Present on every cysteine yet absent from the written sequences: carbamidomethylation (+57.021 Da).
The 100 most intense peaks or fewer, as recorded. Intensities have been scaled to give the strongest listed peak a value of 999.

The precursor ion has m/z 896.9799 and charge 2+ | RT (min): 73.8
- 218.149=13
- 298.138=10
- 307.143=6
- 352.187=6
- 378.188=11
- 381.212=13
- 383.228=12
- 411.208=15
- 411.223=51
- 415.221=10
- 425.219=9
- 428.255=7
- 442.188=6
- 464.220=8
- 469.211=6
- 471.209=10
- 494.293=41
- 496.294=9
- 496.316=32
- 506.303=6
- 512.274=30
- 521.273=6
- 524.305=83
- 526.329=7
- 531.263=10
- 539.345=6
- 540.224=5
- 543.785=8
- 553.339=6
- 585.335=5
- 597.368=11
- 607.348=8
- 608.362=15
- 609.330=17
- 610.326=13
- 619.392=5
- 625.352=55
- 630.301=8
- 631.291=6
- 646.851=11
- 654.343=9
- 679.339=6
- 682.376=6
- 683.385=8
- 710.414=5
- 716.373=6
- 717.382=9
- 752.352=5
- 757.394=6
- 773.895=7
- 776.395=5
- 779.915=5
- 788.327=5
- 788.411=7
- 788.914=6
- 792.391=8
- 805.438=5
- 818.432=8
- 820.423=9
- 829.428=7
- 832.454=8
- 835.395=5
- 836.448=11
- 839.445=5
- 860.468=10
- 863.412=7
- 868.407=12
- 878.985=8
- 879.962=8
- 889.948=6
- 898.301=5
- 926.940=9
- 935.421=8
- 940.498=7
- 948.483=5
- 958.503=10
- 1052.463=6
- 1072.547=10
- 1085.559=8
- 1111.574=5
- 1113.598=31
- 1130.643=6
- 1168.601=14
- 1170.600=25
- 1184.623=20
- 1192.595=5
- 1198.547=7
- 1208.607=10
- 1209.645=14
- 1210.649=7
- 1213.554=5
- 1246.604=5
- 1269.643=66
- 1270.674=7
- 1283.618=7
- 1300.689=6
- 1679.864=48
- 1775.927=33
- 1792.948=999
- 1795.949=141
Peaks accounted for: 218.149 [y2], 298.138 [internal PAE], 381.212 [y3], 383.228 [a4], 411.223 [b4], 494.293 [y4], 506.303 [b5-H2O], 524.305 [b5], 607.348 [b6-H2O], 609.330 [y5], 625.352 [b6], 682.376 [b7], 818.432 [y7-H2O], 829.428 [b8], 836.448 [y7], 1085.559 [b10], 1111.574 [y9], 1168.601 [y10], 1184.623 [b11], 1269.643 [y11], 1679.864 [y15], 1792.948 [prec]
Top candidate: LPAELTGFQQVDLYAK (99%)
Monoisotopic mass: 1791.9407 Da
Precursor mass error: +2.5 ppm
Explained intensity: 64%
Backbone bonds with an ion: 12 of 15
Precursor neutral mass: 1791.945 Da
Order not fixed by the main ion series: P2-E4, A15-K16

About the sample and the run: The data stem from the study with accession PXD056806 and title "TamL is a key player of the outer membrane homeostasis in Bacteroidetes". Species sampled: Flavobacterium johnsoniae. Proteins were digested with trypsin. Instrument | timsTOF Pro.